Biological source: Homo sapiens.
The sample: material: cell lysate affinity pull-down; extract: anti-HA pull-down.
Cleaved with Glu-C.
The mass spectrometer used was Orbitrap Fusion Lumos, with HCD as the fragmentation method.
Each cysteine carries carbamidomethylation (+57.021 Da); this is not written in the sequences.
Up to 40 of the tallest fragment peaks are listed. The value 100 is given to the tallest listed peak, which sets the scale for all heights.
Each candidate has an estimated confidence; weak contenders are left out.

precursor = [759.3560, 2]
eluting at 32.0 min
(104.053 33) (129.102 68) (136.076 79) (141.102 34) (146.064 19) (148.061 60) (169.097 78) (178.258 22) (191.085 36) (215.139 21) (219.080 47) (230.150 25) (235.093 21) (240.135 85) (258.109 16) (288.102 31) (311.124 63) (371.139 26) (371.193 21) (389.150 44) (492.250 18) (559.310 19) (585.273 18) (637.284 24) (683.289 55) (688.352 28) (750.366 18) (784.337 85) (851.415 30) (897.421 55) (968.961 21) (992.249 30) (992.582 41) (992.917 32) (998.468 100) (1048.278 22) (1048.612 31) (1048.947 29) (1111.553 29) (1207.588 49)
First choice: MSSTLTLTKDEYE (confidence 99%)
Calculated mass: 1516.6967 Da; Mass error: +0.5 ppm; Share of listed intensity explained: 52%; Bonds covered: 8 of 12; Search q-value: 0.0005; Precursor neutral mass: 1516.697 Da; Termini: one end was not made by the enzyme; Order taken from the database: M1-S2, S3-T4, K9-E11
Peak labels: y8 (998.468), y6 (784.337), immonium Y (136.076), y2 (311.124), y1 (148.061), y5 (683.289), y7 (897.421), b11 (1207.588), b2 (219.080), b4-H2O (389.150), a2 (191.085), immonium M (104.053), b3-H2O (288.102), y9 (1111.553), int TK (230.150), int TL (215.139)